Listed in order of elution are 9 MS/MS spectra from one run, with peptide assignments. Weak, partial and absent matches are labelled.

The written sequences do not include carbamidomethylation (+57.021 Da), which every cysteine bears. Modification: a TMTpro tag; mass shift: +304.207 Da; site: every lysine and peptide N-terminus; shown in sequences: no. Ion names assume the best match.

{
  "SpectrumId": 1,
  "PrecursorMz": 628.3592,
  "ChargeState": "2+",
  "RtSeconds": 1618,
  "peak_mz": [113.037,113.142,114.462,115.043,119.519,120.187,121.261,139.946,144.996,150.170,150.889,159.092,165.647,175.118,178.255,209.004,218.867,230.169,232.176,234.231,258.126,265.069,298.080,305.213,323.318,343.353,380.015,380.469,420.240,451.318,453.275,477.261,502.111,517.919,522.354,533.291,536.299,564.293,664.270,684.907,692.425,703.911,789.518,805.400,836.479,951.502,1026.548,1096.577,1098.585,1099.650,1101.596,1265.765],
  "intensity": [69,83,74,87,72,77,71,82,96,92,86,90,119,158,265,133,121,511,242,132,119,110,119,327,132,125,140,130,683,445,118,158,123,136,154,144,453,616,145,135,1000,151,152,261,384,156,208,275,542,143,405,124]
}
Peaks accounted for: whole tag at 305.213, b(1) at 420.240, y(1) at 451.318, b(2) at 477.261, y(2) at 522.354, a(3) at 536.299, b(3) at 564.293, y(4) at 692.425, b(6) at 805.400, y(6) at 836.479
Top candidate: DGSP(ox)GAK (about even)

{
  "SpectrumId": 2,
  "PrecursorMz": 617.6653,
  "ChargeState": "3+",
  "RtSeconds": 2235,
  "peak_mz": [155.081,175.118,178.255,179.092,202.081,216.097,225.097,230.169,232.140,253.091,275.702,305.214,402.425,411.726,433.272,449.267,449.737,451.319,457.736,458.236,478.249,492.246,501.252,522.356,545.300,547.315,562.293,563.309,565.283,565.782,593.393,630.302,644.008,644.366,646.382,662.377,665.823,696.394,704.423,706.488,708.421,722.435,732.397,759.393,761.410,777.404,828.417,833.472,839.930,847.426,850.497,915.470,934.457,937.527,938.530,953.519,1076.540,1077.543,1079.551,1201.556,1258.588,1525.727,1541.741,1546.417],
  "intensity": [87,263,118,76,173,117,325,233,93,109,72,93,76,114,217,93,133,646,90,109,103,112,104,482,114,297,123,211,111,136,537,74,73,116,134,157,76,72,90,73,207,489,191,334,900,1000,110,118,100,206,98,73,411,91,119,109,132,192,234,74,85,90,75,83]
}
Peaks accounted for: whole tag at 305.214, b(1) at 433.272, y(1) at 451.319, b(5)^2 at 457.736, b(6)-H2O^2 at 492.246, b(6)^2 at 501.252, y(2) at 522.356, b(2) at 547.315, b(7)^2 at 565.283, b(7)^2 M+1 at 565.782, y(3) at 593.393, b(3) at 646.382, y(4)-H2O at 704.423, y(4) at 722.435, b(4) at 761.410, y(5)-NH3 at 833.472, y(5) at 850.497, y(6) at 937.527, b(8) at 1258.588
Top candidate: QNVDH(ox)SQEAAK (less likely)

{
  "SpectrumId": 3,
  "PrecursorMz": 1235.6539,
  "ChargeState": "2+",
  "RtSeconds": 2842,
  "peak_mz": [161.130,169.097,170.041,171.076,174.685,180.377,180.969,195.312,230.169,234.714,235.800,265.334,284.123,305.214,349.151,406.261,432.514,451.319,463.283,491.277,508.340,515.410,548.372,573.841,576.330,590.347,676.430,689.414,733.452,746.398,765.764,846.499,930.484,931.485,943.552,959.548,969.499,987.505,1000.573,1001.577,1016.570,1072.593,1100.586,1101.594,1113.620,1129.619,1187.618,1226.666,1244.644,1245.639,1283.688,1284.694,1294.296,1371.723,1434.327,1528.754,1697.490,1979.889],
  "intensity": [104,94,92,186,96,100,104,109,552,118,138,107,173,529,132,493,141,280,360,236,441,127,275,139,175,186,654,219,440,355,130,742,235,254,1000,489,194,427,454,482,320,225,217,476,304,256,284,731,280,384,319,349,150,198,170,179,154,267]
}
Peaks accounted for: internal PA at 169.097, internal GP(ox) at 171.076, internal GP(ox)P(ox) at 284.123, whole tag at 305.214, b(1) at 406.261, y(1) at 451.319, b(2) at 463.283, y(2) at 508.340, b(3) at 576.330, y(4) at 676.430, y(5) at 733.452, b(5) at 746.398, y(6) at 846.499, b(7) at 930.484, b(7) M+1 at 931.485, y(7) at 959.548, b(8)-H2O at 969.499, b(8) at 987.505, y(8) at 1016.570, a(9) at 1072.593, b(9) at 1100.586, y(9) at 1129.619, b(10) at 1187.618, y(10) at 1226.666, b(11) at 1244.644, b(11) M+1 at 1245.639, y(11) at 1283.688, y(11) M+1 at 1284.694
Top candidate: TGP(ox)P(ox)GPSGISGPP(ox)GP(ox)P(ox)GPAGK (about even) / TGP(ox)P(ox)GPSGISGP(ox)P(ox)GPP(ox)GPAGK (less likely)
The fragments leave the site open.

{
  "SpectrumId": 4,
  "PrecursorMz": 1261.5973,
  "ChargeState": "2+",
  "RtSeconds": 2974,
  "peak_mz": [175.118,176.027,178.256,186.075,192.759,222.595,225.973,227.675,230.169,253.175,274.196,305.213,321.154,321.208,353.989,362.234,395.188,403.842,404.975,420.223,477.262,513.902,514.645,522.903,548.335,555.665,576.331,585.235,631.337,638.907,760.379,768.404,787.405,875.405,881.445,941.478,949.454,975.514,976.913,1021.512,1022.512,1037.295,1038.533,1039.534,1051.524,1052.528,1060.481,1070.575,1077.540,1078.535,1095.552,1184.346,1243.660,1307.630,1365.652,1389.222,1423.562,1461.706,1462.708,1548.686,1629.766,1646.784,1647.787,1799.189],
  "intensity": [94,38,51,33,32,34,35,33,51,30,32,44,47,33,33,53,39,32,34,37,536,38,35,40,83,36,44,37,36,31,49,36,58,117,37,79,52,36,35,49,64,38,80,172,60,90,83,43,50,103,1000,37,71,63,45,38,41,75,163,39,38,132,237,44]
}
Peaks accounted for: y(1) at 175.118, whole tag at 305.213, b(1) at 362.234, internal PPGPA at 420.223, b(2) at 477.262, b(4) at 631.337, b(5) at 760.379, y(8) at 787.405, b(6) at 875.405, y(10) at 941.478, y(11)-NH3 at 1021.512, y(11)-NH3 M+1 at 1022.512, y(11) at 1038.533, y(11) M+1 at 1039.534, b(8) at 1060.481, y(12)-H2O at 1077.540, y(12)-NH3 at 1078.535, y(12) at 1095.552, y(14) at 1307.630, y(16) at 1461.706, y(16) M+1 at 1462.708, y(18)-NH3 at 1629.766, y(18) at 1646.784, y(18) M+1 at 1647.787
Top candidate: GDPGEDGQPGPDGPPGPAGTTGQR isolated at M+1 (almost certain)
Modified residues: only the fixed ones | Share of listed intensity explained: 67% | Source protein: Collagen alpha-2(V) chain (COL5A2, P05997) | Taxon: Homo sapiens | Residues the ladder does not order: P3-G4, G7-Q8, P9-G10, P11-D12, P15-G16, P17-Q23

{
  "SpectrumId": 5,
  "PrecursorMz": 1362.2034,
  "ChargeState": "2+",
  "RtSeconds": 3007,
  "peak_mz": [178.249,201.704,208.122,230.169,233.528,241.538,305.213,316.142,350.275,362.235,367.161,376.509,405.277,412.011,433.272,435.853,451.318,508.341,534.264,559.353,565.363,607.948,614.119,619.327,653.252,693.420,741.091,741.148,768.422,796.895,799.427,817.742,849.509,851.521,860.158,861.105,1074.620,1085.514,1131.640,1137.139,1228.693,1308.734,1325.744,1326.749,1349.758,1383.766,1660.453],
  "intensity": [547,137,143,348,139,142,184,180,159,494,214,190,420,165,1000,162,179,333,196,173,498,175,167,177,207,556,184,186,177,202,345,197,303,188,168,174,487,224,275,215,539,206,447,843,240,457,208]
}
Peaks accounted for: whole tag at 305.213, b(1) at 362.235, internal PGPD at 367.161, a(2) at 405.277, b(2) at 433.272, y(1) at 451.318, y(2) at 508.341, internal PPGPQG at 534.264, y(3) at 565.363, y(4) at 693.420, b(6) at 799.427, y(6) at 849.509, y(8) at 1074.620, b(9) at 1085.514, y(9) at 1131.640, y(10) at 1228.693, y(11) at 1325.744
Top candidate: GAPGPDGNN(deam)GAQGPPGPQGVQGGK (more likely than not) / GAPGPDGN(deam)NGAQGPPGPQGVQGGK (less likely)
Source protein: Collagen alpha-2(I) chain (COL1A2, P08123) | Taxon: Homo sapiens

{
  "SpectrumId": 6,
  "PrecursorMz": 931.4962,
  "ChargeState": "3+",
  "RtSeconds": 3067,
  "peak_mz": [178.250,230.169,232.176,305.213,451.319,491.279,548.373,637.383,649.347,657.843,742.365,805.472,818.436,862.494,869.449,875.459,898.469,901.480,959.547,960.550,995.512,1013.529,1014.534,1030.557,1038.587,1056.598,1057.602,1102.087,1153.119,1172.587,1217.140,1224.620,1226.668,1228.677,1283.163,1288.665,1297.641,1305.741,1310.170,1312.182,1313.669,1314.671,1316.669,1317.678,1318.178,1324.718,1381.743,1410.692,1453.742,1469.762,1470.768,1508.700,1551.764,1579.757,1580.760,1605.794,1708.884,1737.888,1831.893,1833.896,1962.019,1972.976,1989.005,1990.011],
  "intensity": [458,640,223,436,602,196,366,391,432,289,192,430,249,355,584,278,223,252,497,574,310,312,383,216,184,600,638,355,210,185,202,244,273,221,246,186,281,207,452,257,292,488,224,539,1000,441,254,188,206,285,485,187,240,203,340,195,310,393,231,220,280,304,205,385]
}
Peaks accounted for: whole tag at 305.213, y(1) at 451.319, b(2) at 491.279, y(3) at 637.383, b(4) at 649.347, y(5) at 805.472, y(6) at 862.494, y(7) at 959.547, y(7) M+1 at 960.550, b(8)-NH3 at 1013.529, b(8)-NH3 M+1 at 1014.534, b(8) at 1030.557, y(8)-H2O at 1038.587, y(8) at 1056.598, y(8) M+1 at 1057.602, y(10) at 1226.668, b(11) at 1313.669, b(13) at 1469.762, b(13) M+1 at 1470.768
Top candidate: GETGPAGRPGEVGPP(ox)GPPGPAGEK (more likely than not)

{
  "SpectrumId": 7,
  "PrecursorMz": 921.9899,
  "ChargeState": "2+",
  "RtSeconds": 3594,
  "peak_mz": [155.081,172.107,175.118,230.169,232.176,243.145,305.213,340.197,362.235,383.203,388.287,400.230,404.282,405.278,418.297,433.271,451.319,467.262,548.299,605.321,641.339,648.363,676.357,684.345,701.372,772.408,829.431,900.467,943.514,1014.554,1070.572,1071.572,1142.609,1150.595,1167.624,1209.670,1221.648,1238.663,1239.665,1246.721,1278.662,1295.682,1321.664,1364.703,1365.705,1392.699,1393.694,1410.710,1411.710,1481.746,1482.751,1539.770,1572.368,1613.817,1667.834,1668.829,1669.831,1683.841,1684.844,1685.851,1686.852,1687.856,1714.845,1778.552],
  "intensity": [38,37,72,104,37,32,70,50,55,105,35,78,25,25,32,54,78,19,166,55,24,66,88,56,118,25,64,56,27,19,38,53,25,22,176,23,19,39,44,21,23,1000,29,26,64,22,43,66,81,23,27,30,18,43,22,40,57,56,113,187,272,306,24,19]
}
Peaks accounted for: internal PG at 155.081, y(1) at 175.118, whole tag at 305.213, b(1) at 362.235, y(4)-NH3 at 383.203, y(4) at 400.230, a(2) at 405.278, b(2) at 433.271, internal PGIAGA at 467.262, b(3) at 548.299, b(4) at 605.321, a(5) at 648.363, b(5) at 676.357, y(7)-NH3 at 684.345, y(7) at 701.372, y(8) at 772.408, y(9) at 829.431, y(10) at 900.467, b(8) at 943.514, b(9) at 1014.554, y(12) at 1070.572, b(10) at 1071.572, b(11) at 1142.609, y(13)-NH3 at 1150.595, y(13) at 1167.624, b(12)-H2O at 1221.648, y(14) at 1238.663, b(12) at 1239.665, b(13)-H2O at 1278.662, y(15) at 1295.682, y(16)-NH3 at 1393.694, y(16) at 1410.710, y(16) M+1 at 1411.710, y(17) at 1481.746, y(17) M+1 at 1482.751
Top candidate: GAN(deam)GAPGIAGAPGFPGAR (almost certain)
Modified residues: deamidation on N3 | Mass error: -3.1 ppm | Share of listed intensity explained: 62% | Source protein: Collagen alpha-1(I) chain (COL1A1, P02452) | Taxon: Homo sapiens | Residues the ladder does not order: G7-I8, G13-F14, P15-A17

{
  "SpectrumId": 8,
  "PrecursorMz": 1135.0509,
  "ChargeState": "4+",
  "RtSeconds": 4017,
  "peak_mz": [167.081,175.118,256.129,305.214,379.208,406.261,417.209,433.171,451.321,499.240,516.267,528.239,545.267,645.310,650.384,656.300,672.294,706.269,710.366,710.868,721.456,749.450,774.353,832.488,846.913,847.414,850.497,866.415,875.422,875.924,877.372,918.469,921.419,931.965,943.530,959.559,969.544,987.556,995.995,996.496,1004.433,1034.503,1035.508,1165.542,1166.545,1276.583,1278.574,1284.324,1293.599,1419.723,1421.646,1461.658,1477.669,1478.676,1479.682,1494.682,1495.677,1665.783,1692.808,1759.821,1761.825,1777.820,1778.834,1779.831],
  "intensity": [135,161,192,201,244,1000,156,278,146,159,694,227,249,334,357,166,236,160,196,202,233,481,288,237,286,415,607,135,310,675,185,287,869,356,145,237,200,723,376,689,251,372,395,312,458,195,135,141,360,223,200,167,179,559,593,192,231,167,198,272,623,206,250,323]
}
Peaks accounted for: y(1) at 175.118, internal PGT at 256.129, whole tag at 305.214, y(3) at 379.208, b(1) at 406.261, internal PGYD at 433.171, y(4)-NH3 at 499.240, y(4) at 516.267, internal PGTSGQ at 528.239, y(5) at 645.310, b(3) at 650.384, b(10)^2 at 710.366, b(10)^2 M+1 at 710.868, a(4) at 721.456, b(4) at 749.450, y(6) at 774.353, b(5)-H2O at 832.488, b(13)^2 at 846.913, b(13)^2 M+1 at 847.414, b(5) at 850.497, b(14)-H2O^2 at 866.415, b(14)^2 at 875.422, b(14)^2 M+1 at 875.924, y(7) at 921.419, b(15)^2 at 931.965, a(6) at 959.559, b(6)-H2O at 969.544, b(6) at 987.556, b(16)^2 at 995.995, b(16)^2 M+1 at 996.496, y(8) at 1034.503, y(8) M+1 at 1035.508, b(10) at 1419.723, y(12) at 1494.682, y(12) M+1 at 1495.677, b(13) at 1692.808, y(15)-H2O at 1759.821, y(15) at 1777.820, y(15) M+1 at 1778.834, y(15) M+2 at 1779.831
Top candidate: TPFVTHPGYDTGN(deam)GIQLPGTSGQQPSVGQQM(ox)IFEEHGFR isolated at M+1 (highly likely)
Modified residues: deamidation on N13 and oxidation on M31 | Share of listed intensity explained: 69% | Source protein: Fibronectin (FN1, P02751) | Taxon: Homo sapiens | Residues the ladder does not order: P2-F3, P7-D10, T11-N13, L17-Q24, P25-V27, G28-M31, G37-F38

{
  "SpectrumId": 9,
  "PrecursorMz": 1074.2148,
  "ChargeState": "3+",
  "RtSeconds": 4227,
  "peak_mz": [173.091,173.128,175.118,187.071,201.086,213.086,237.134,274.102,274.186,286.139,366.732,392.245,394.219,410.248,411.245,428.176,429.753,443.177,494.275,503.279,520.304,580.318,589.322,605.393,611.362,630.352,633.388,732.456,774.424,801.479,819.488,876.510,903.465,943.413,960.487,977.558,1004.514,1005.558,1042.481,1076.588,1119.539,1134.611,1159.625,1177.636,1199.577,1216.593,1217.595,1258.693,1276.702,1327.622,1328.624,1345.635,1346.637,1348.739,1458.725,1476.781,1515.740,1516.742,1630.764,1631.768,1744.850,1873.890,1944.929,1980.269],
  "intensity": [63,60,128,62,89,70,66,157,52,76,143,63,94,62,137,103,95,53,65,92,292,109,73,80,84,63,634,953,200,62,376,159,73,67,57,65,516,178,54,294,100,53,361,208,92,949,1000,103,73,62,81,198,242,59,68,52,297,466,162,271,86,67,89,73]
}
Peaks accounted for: internal AT at 173.091, y(1) at 175.118, internal GE at 187.071, internal EA at 201.086, internal PD at 213.086, internal VH at 237.134, internal SGE at 274.102, y(2) at 274.186, internal LDG at 286.139, b(1) at 392.245, y(3)-NH3 at 394.219, y(3) at 411.245, internal EPDT at 443.177, b(2)-NH3 at 503.279, b(2) at 520.304, a(3) at 605.393, y(5) at 611.362, b(3) at 633.388, b(4) at 732.456, y(6) at 774.424, b(5)-H2O at 801.479, b(5) at 819.488, b(6) at 876.510, y(7) at 903.465, a(7) at 977.558, y(8) at 1004.514, b(7) at 1005.558, b(8) at 1076.588, y(9) at 1119.539, b(9)-H2O at 1159.625, b(9) at 1177.636, y(10) at 1216.593, y(10) M+1 at 1217.595, b(10)-H2O at 1258.693, b(10) at 1276.702, y(11)-H2O at 1327.622, y(11)-H2O M+1 at 1328.624, y(11) at 1345.635, y(11) M+1 at 1346.637, y(12) at 1458.725, b(12) at 1476.781, y(13) at 1515.740, y(13) M+1 at 1516.742, y(14) at 1630.764, y(14) M+1 at 1631.768
Top candidate: SQLVSGEATVAELDGLEPDTEYTVHVR isolated at M+1 (almost certain)
Modified residues: only the fixed ones | Share of listed intensity explained: 87% | Source protein: Collagen alpha-1(VII) chain (COL7A1, Q02388) | Taxon: Homo sapiens | Residues the ladder does not order: A11-E12, T23-V24

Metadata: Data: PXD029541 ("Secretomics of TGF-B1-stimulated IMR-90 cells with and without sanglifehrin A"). Sample from Homo sapiens. Conditions of this sample: strain: IMR-90; material: lung fibroblast culture supernatant (secretome); method: TMT multiplexed, Orbitrap Fusion Lumos; extract: tryptic peptides. Proteolysis was carried out with trypsin.